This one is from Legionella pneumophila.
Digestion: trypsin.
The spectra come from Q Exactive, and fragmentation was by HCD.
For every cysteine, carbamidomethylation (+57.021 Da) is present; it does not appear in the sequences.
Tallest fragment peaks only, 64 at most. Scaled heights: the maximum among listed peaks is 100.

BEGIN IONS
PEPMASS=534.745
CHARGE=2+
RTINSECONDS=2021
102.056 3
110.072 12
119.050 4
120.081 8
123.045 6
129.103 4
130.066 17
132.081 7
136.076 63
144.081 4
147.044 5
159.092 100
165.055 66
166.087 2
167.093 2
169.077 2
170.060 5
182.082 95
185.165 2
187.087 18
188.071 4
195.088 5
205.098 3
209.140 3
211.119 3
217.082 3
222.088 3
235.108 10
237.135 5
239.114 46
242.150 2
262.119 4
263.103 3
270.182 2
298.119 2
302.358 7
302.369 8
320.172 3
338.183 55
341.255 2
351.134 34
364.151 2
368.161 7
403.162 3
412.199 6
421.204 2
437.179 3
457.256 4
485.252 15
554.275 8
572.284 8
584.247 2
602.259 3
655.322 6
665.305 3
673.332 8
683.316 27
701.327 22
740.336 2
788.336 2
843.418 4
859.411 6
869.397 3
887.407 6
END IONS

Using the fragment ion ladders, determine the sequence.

Precursor m/z 534.745, charge 2+, neutral mass 1067.475 Da.

Stepping through the b ions from the N-terminus, beginning from a proton (1.007):
b2 239.114: +238.107 = a gap that could be H + T
b3 338.183: +99.069 = V
b4 485.252: +147.069 = F
b5 572.284: +87.032 = S
b6 701.327: +129.043 = E
b7 887.407: +186.080 = W
Taking water and the last b ion from MH+ leaves 163.07 = Y

Partial sequence: [238.107 Da]VFSEWY.

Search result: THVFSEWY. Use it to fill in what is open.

Gap 238.107 -> TH (238.107)
Calculated mass 1067.471 Da; observed 1067.475 Da.

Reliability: 99%
Identified fragments:
102.06 imm(E)
110.07 imm(H)
120.08 imm(F)
136.08 imm(Y)
159.09 imm(W)
182.08 y1
209.14 internal HV-CO
211.12 a2
217.08 internal SE
235.11 internal FS
237.14 internal HV
239.11 b2
320.17 b3-H2O
338.18 b3
364.15 internal FSE
368.16 y2
403.16 internal SEW
457.26 a4
485.25 b4
554.28 b5-H2O
572.28 b5
673.33 a6
683.32 b6-H2O
701.33 b6
859.41 a7
869.40 b7-H2O
887.41 b7